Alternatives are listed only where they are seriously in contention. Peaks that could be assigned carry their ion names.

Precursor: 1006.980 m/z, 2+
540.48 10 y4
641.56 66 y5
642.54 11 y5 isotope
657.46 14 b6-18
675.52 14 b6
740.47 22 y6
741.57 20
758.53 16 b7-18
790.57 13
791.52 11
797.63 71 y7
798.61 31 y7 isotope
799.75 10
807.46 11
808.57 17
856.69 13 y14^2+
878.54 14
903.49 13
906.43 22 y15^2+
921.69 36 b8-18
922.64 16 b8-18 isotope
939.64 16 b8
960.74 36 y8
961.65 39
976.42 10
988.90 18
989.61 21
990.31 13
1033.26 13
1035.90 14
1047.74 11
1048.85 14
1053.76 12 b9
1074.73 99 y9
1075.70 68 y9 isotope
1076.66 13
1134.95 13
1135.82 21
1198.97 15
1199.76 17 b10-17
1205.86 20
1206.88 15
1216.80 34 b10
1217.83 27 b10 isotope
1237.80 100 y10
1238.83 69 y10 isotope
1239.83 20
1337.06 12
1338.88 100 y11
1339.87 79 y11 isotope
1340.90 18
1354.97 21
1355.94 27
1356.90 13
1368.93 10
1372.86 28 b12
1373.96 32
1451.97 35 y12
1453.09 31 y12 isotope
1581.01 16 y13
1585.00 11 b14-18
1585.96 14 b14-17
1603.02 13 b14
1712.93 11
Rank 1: TTVMELTYNYGVTEYTK
Estimated confidence: 99%
Alternative assignments: none close
PTMs: none | Calculated mass: 2011.9449 Da | Share of listed intensity explained: 69% | Cleavages seen: 13 of 16 | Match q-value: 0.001

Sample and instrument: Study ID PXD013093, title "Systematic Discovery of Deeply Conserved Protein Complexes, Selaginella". The sample was obtained from Selaginella moellendorffii. Sample conditions: run type: fraction series; material: green tissue; extract: native protein extract, size exclusion chromatography; fraction: SEC fraction 40. Digested with trypsin. Instrument = Orbitrap Fusion Lumos. Fragments were measured at unit resolution, so match them within 0.5 m/z.